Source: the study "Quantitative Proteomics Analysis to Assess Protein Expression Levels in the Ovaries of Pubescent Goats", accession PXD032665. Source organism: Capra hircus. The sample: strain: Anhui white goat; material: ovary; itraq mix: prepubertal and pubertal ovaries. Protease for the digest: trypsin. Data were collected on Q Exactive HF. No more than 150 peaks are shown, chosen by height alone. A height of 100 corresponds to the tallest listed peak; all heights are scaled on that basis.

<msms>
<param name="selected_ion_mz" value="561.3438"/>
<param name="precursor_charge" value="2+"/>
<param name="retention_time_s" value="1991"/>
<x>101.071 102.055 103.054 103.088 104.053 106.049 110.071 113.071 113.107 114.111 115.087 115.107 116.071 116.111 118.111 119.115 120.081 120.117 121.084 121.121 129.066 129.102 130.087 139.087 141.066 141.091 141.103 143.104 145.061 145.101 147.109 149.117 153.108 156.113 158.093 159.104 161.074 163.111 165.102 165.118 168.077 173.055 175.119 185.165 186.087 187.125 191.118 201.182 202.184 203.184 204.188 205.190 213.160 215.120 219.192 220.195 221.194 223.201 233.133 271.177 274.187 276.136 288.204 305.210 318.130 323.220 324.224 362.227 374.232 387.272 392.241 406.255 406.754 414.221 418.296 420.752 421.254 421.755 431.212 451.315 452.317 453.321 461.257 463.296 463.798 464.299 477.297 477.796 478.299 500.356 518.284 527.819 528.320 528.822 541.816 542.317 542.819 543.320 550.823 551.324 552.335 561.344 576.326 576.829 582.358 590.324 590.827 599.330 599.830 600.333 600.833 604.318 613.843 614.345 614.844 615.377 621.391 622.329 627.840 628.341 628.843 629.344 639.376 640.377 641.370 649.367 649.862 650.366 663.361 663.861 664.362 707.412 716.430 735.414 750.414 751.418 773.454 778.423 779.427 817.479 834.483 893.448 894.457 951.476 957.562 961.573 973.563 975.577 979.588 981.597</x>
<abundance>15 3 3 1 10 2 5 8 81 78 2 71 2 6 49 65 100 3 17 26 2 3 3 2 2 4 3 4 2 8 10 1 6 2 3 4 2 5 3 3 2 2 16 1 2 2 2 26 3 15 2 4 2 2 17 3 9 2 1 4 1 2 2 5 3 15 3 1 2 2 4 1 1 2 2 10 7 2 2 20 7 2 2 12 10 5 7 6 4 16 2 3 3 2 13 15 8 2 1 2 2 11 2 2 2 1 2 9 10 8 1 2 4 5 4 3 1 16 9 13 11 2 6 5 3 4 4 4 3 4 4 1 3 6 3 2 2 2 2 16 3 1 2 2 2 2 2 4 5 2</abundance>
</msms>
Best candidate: (itraq8)-TTDIVIR
How sure: 75%
Also possible: (itraq8)-TTDLVLR, probability 20%
Leucine and isoleucine cannot be told apart here.
Precursor neutral mass: 1120.673 Da
Fragment annotation (best match): 175.12 y1 | 288.20 y2 | 387.27 y3 | 500.36 y4 | 615.38 y5 | 716.43 y6 | 406.26 b1 | 622.33 b3 | 735.41 b4 | 834.48 b5 | 158.09 y1-NH3 | 271.18 y2-NH3 | 604.32 b3-H2O | 552.34 p-H2O 2+ | 561.34 p 2+ | 113.11 reporter | 114.11 reporter | 115.11 reporter | 116.11 reporter | 118.11 reporter | 119.12 reporter | 120.12 reporter | 121.12 reporter